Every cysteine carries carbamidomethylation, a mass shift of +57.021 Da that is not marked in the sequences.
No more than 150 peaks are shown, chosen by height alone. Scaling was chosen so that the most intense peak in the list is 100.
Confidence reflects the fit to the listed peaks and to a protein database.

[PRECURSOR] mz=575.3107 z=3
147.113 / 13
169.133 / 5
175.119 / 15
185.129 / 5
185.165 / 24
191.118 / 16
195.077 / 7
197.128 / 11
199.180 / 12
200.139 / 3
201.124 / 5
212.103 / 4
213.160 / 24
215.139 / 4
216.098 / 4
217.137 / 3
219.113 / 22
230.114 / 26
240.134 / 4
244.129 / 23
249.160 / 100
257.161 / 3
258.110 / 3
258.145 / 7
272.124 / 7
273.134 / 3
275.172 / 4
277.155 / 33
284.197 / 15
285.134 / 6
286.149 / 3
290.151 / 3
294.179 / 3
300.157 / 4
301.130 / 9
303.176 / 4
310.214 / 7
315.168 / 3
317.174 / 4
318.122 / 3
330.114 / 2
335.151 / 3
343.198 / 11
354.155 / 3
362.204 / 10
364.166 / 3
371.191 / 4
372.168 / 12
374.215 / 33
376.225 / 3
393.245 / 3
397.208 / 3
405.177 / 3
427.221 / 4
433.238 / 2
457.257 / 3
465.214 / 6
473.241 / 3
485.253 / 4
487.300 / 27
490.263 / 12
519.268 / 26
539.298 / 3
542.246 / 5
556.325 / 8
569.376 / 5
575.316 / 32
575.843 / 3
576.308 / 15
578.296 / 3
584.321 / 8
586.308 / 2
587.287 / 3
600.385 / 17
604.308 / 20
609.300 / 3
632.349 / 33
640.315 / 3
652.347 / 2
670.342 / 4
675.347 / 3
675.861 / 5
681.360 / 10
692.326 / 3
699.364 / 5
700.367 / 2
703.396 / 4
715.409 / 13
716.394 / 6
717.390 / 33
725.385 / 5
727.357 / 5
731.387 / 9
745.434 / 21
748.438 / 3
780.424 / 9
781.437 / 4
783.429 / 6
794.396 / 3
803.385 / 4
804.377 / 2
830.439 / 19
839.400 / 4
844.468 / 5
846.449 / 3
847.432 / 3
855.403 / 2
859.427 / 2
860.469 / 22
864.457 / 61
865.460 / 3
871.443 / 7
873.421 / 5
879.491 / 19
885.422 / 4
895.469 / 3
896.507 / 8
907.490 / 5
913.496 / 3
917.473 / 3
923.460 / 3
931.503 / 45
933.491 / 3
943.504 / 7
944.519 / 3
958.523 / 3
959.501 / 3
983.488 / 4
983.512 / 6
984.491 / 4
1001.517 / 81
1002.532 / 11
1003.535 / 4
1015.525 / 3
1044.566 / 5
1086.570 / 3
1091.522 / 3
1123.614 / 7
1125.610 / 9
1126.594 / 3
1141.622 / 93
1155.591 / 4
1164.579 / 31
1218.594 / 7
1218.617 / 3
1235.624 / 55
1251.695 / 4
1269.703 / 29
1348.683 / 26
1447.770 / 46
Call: YIVIAYHFLNGASQK, confident, 99%
Elemental formula: C82H122N20O21 | Monoisotopic mass: 1722.9093 Da | Mass error: +0.5 ppm | Matched intensity: 37% | Cleavages seen: 13 of 14 | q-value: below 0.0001 | Stretches of unproven order: Y1-I2
Interpreted peaks: 147.113 y1 | 216.098 int GAS | 249.160 a2 | 257.161 y2-H2O | 258.145 y2-NH3 | 275.172 y2 | 277.155 b2 | 284.197 int VIA | 362.204 y3 | 372.168 int AYH | 376.225 b3 | 433.238 y4 | 473.241 y5-NH3 | 485.253 int IAYH | 490.263 y5 | 604.308 y6 | 717.390 y7 | 725.385 b13^2 | 846.449 y8-H2O | 847.432 y8-NH3 | 860.469 b7 | 864.457 y8 | 865.460 y8 13C | 983.512 y9-H2O | 1001.517 y9 | 1164.579 y10 | 1218.594 y11-NH3 | 1235.624 y11 | 1447.770 y13
Probably co-isolated: TQLIKPTLDDLIAQR (3+, m/z 575.67): 175.119 y1 | 230.114 b2 | 303.176 y2 | 343.198 b3 | 374.215 y3 | 487.300 y4 | 600.385 y5 | 715.409 y6 | 830.439 y7 | 1044.566 y9 | 1125.610 b10 | 1141.622 y10

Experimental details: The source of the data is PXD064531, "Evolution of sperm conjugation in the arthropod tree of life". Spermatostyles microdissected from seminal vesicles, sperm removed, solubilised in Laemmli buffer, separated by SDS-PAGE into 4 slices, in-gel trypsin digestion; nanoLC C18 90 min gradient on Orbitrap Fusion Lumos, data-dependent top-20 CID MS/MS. Conditions of this sample: organism: Cuerna striata; material: spermatostyles (pooled from several males); extract: SDS-PAGE gel slice, in-gel tryptic digest; fraction: gel slice 2. Cleavage enzyme: trypsin. The mass spectrometer used for acquisition was Orbitrap Fusion Lumos.